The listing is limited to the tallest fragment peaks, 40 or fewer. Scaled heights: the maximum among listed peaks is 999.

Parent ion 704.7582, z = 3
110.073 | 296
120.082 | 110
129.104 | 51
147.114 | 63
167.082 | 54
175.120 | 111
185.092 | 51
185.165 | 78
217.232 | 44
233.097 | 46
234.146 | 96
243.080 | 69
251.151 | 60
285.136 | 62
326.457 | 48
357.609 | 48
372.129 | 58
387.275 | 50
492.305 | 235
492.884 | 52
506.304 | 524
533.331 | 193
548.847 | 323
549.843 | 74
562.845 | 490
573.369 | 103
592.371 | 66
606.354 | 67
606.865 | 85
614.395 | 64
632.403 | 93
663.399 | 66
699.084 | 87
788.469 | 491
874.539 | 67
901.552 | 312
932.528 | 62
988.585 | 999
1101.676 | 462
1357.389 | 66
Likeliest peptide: LVRMKVFHLSLSQSVVLR (probable, 90%)
Mass error: +6.0 ppm; Explained intensity: 67%; Backbone bonds with an ion: 8 of 17; From protein: U6 snRNA phosphodiesterase 1 (USB1, Q9BQ65); Observed mass: 2111.253 Da
Matched peaks:
- immonium H, 110.073
- immonium F, 120.082
- y1+, 175.120
- a2+, 185.165
- int(HL), 251.151
- int(FH), 285.136
- y3+, 387.275
- b8++, 506.304
- b9++, 562.845
- y5+, 573.369
- precursor-NH3+++, 699.084
- y7+, 788.469
- b7+, 874.539
- y8+, 901.552
- y9+, 988.585
- y10+, 1101.676

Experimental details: Sample: Homo sapiens. Digestion protease: trypsin. Fragmentation = HCD.